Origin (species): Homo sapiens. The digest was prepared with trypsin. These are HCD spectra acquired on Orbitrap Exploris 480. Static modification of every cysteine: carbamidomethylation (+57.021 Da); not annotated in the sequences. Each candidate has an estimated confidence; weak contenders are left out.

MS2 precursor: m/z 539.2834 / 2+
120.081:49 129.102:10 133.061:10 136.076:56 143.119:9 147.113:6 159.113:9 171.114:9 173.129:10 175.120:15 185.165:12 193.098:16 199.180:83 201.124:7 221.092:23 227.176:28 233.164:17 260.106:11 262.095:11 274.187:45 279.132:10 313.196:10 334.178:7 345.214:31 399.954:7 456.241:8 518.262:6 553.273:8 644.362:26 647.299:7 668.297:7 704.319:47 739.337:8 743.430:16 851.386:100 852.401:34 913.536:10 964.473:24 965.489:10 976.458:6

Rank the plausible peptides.
1. ILFGEEDVR	99%

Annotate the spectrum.
120.081 = Imm-F; 175.120 = y1; 199.180 = a2; 227.176 = b2; 274.187 = y2; 518.262 = y4; 647.299 = y5; 704.319 = y6; 851.386 = y7; 964.473 = y8

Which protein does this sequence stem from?
Angiotensin-converting enzyme 2 (ACE2, Q9BYF1), residues 663 to 671.

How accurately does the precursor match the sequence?
A theoretical m/z of 539.2824 puts the error at +1.9 ppm.

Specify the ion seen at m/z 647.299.
m/z 647.299: y5, the last 5 residues (EEDVR), charge 1+.

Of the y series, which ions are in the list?
y1, y2, y4, y5, y6, y7 and y8.